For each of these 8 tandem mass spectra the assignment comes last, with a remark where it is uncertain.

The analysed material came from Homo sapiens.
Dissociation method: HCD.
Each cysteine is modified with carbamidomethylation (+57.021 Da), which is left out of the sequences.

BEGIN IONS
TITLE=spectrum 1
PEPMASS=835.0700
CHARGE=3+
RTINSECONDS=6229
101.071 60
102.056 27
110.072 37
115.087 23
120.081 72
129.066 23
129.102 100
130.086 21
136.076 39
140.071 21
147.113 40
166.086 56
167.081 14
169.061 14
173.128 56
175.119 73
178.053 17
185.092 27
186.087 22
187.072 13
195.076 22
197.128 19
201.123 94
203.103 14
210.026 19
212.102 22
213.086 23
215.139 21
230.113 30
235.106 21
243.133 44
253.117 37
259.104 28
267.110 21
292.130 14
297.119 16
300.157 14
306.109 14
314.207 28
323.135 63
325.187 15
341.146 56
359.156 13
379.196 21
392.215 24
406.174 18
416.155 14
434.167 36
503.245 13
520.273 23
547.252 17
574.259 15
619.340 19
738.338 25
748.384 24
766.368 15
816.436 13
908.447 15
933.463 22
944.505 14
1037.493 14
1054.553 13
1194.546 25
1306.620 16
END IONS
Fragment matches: y1-H2O at 129.102; y2-NH3 at 201.123; Q immonium at 101.071; b3-H2O at 341.146; y1 at 147.113; H immonium at 110.072; a1 at 102.056; y4 at 392.215; y7 at 748.384; y5 at 520.273; b2-H2O at 213.086; y9 at 933.463; y1-NH3 at 130.086; y6 at 619.340; a2 at 203.103; b3 at 359.156; y5-NH3 at 503.245
Rank 1: ETQITQIEHEVSSSGQEVQSSAK as its M+1 isotope
P(correct): 0.90
Chemical formula: C102H168N30O43; Order not shown by the fragments: E1-Q3, I4-S14, G15-Q16, S20-A22

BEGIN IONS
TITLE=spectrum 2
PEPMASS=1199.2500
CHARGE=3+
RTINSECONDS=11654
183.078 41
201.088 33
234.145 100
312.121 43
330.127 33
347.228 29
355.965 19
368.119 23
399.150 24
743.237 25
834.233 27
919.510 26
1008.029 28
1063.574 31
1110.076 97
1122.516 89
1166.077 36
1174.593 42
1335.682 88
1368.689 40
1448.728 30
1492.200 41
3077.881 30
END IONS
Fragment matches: y2 at 234.145; y23 2+ at 1110.076; b19-NH3 2+ at 1122.516; y15 at 1335.682; int EA-H2O at 183.078; int EAE at 330.127; int EA at 201.088; y11 at 1063.574; y3 at 347.228; y21 2+ at 1008.029; y9 at 919.510
Rank 1: RKEAESCDCLQGFQLTHSLGGGTGSGMGTLLISK
P(correct): 0.30
Lower-ranked matches: RKEAESCDCLQGFQLTHSLGGGTGSGMGTLLLSK (0.30); another sequence or form (0.40)
The sequence fits with Ile and with Leu.

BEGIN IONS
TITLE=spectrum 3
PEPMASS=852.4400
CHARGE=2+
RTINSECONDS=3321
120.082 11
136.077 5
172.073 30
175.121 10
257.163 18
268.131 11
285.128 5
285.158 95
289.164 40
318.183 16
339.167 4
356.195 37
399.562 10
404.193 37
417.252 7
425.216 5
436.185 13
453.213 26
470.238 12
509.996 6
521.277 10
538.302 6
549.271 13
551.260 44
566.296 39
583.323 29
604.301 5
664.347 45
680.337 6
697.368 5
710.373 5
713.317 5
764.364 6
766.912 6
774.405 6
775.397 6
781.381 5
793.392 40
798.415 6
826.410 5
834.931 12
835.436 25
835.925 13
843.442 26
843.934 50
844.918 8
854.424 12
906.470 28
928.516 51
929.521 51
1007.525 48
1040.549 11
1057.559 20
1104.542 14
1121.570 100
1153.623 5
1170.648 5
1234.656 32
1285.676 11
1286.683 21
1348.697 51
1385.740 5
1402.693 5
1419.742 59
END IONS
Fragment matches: y9 at 1121.570; b3 at 285.158; y12 at 1419.742; y11 at 1348.697; precursor-NH3 2+ at 843.934; y8 at 1007.525; y5 at 664.347; y4 at 551.260; y6 at 793.392; y2 at 289.164; b6-NH3 at 566.296; y3 at 404.193; b4 at 356.195; y10 at 1234.656; b2 at 172.073; b6 at 583.323; y7 at 906.470; precursor-H2O 2+ at 843.442; b5-NH3 at 453.213; a3 at 257.163; y9-NH3 at 1104.542; b5 at 470.238; b10 at 1040.549; F immonium at 120.082; b3-NH3 at 268.131; y1 at 175.121; y13 2+ at 766.912; b8 at 798.415; b7-NH3 at 680.337; b11 at 1153.623; b8-NH3 at 781.381; b7 at 697.368; y12 2+ at 710.373; y12-NH3 at 1402.693; b4-NH3 at 339.167
Rank 1: NGLANLNTLELFDNR
P(correct): 0.90
Chemical formula: C73H118N22O25; Order not shown by the fragments: N1-G2

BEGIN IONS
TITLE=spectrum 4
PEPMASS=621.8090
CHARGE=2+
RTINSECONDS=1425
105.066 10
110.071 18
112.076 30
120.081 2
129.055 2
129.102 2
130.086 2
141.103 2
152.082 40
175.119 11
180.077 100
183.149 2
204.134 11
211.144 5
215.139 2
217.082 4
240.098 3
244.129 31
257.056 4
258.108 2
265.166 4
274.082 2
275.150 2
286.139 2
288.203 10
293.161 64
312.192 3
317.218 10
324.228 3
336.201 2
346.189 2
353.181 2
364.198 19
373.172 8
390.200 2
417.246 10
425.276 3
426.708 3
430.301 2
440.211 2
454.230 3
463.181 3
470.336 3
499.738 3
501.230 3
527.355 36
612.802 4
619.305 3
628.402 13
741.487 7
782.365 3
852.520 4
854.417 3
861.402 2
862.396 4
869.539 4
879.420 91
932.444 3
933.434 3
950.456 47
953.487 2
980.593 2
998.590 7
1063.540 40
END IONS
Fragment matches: b1 at 180.077; y7 at 879.420; b2 at 293.161; y8 at 950.456; y9 at 1063.540; a1 at 152.082; b3 at 364.198; H immonium at 110.071; y1 at 175.119; y3 at 417.246; y2 at 288.203; y7-NH3 at 862.396; a2 at 265.166; precursor-H2O 2+ at 612.802; y8-H2O at 932.444; y6 at 782.365; y8-NH3 at 933.434; y5 at 619.305; int PYSD at 463.181; b3-H2O at 346.189; a3 at 336.201; y7-H2O at 861.402; y7 2+ at 440.211; b2-H2O at 275.150
Rank 1: (ac)-HLAPYSDELR
P(correct): 0.99
Chemical formula: C55H83N15O18; Order not shown by the fragments: S6-D7

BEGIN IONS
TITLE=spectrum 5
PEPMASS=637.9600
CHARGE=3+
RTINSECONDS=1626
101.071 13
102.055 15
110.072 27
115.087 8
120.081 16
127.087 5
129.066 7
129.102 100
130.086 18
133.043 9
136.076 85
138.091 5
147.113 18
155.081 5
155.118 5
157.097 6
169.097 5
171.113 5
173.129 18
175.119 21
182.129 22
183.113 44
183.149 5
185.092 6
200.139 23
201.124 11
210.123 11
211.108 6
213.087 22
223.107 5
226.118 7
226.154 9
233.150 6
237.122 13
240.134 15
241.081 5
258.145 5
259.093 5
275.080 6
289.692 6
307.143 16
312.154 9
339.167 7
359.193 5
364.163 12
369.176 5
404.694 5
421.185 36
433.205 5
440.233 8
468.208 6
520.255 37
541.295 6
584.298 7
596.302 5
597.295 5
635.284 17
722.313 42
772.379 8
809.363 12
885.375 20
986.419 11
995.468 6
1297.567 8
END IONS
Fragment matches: y1-H2O at 129.102; Y immonium at 136.076; int VT-H2O at 183.113; y7 at 722.313; y5 at 520.255; y4 at 421.185; a2 at 200.139; int PD at 213.087; y8 at 885.375; int VT-CO at 173.129; y1 at 147.113; y1-NH3 at 130.086; y6 at 635.284; y2 at 307.143; E immonium at 102.055; int EK-H2O at 240.134; a1 at 101.071; y3 at 364.163; b7-NH3 at 809.363; y9 at 986.419; b2-H2O at 210.123; int VT at 201.124; int PDV at 312.154; int KP at 226.154; C(cam) immonium at 133.043; y12 at 1297.567; b3-H2O at 339.167; b4-H2O at 468.208; int VG at 157.097; int GGC at 275.080; b2-NH3 at 211.108; int PD-CO at 185.092; b7-H2O 2+ at 404.694; int EE-H2O at 241.081; b5-NH3 at 597.295; b5-H2O at 596.302; int EK at 258.145; int EE at 259.093
Rank 1: QVEEKPDVTYSDVGGCK as its M+1 isotope
P(correct): 0.90
Chemical formula: C80H127N21O31S; Order not shown by the fragments: Q1-K5, P6-V8

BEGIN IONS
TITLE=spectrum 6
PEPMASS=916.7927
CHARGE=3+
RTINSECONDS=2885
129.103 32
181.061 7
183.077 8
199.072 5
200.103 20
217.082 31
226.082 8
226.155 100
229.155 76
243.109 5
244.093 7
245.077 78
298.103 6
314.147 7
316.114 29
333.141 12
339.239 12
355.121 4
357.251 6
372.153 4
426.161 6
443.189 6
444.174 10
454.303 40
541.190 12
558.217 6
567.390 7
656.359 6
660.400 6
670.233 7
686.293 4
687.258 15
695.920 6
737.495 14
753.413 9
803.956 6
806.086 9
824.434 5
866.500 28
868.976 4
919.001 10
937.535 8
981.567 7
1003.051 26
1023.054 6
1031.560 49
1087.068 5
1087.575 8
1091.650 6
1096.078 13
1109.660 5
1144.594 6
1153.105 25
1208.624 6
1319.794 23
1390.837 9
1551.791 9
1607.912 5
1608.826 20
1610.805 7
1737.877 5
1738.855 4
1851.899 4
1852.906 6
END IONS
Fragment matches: int PK at 226.155; b2 at 245.077; y2 at 229.155; y20 2+ at 1031.560; y4 at 454.303; a2 at 217.082; b3 at 316.114; y19 2+ at 1003.051; y22 2+ at 1153.105; y12 at 1319.794; int AQ at 200.103; b6 at 687.258; y7 at 737.495; y21 2+ at 1096.078; y3-H2O at 339.239; b5-NH3 at 541.190; b4 at 444.174; y17 2+ at 919.001; y13 at 1390.837; int NE-H2O at 226.082; y21-NH3 2+ at 1087.575; y5 at 567.390; b6-NH3 at 670.233; int NE at 244.093; int AQN at 314.147; y9 at 981.567; y3 at 357.251; y12 2+ at 660.400; b3-H2O at 298.103; b4-H2O at 426.161; b5 at 558.217; y15 2+ at 803.956; y20-NH3 2+ at 1023.054; y13 2+ at 695.920; y23-NH3 2+ at 1208.624; y10-H2O at 1091.650; int EAQN at 443.189; y22-NH3 2+ at 1144.594; y21-H2O 2+ at 1087.068; y10 at 1109.660; int QN at 243.109; int QNE at 372.153
Rank 1: DEAQNEGPATESEAPLKEDGLLPKPL
P(correct): 0.99
Chemical formula: C118H190N30O45; Order not shown by the fragments: D1-E2, P8-A9, T10-E11, S12-E13, P15-L16, E18-D19, G20-L21, P25-L26

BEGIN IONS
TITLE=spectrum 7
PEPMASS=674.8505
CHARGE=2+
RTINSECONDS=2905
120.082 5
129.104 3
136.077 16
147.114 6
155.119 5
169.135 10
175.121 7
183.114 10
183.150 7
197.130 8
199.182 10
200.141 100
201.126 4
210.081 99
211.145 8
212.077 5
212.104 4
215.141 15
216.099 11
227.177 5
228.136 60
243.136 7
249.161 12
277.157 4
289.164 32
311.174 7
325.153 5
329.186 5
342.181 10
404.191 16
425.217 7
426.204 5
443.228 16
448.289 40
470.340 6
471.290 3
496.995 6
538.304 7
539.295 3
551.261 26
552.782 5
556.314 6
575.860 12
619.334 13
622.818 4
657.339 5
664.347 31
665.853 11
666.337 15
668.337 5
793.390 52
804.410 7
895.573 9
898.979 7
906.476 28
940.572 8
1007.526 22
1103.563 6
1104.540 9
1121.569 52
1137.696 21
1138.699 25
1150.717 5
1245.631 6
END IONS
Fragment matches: a2 at 200.141; b2 at 228.136; y6 at 793.390; y9 at 1121.569; y2 at 289.164; y5 at 664.347; y7 at 906.476; y4 at 551.261; y8 at 1007.526; y3 at 404.191; b4 at 443.228; int TL at 215.141; precursor-NH3 2+ at 666.337; int NT at 216.099; precursor-H2O 2+ at 665.853; b3 at 342.181; y9-NH3 at 1104.540; int TL-H2O at 197.130; int LE at 243.136; b4-H2O at 425.217; y1 at 175.121; int LNT-H2O at 311.174; b5-H2O at 538.304; y9-H2O at 1103.563; b5 at 556.314; b4-NH3 at 426.204; int LNT at 329.186; b3-NH3 at 325.153; F immonium at 120.082
Rank 1: NLNTLELFDNR
P(correct): 0.99
Chemical formula: C58H93N17O20; Order not shown by the fragments: N1-L2

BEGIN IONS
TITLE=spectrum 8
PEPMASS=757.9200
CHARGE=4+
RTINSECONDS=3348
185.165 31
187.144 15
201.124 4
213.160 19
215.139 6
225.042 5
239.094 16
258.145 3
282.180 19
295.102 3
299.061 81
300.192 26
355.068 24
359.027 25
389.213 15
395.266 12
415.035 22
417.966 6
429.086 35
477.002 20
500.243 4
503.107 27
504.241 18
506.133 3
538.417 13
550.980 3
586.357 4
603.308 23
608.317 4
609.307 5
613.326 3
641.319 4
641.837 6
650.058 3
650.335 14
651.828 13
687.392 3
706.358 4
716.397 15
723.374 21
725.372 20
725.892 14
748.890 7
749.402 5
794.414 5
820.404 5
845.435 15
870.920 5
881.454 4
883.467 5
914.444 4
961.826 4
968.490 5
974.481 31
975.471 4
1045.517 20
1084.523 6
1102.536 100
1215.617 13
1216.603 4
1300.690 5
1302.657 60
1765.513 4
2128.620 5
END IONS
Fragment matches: y11 at 1102.536; y13 at 1302.657; y9 at 974.481; int LVS at 300.192; y6 at 603.308; y10 at 1045.517; int LVS-H2O at 282.180; y5 at 504.241; y4 at 389.213; y8 at 845.435; y7 at 716.397; y12 at 1215.617; y13 2+ at 651.828; y15-H2O 2+ at 748.890; y11-H2O at 1084.523; y15-NH3 2+ at 749.402; y12 2+ at 608.317; y2-NH3 at 201.124; int SIG at 258.145
Rank 1: (carb)-VNKALDFIASKGVKLVSIGAEEIVDGNAK
P(correct): 0.90
Chemical formula: C134H226N36O43; Order not shown by the fragments: V1-V16, G26-K29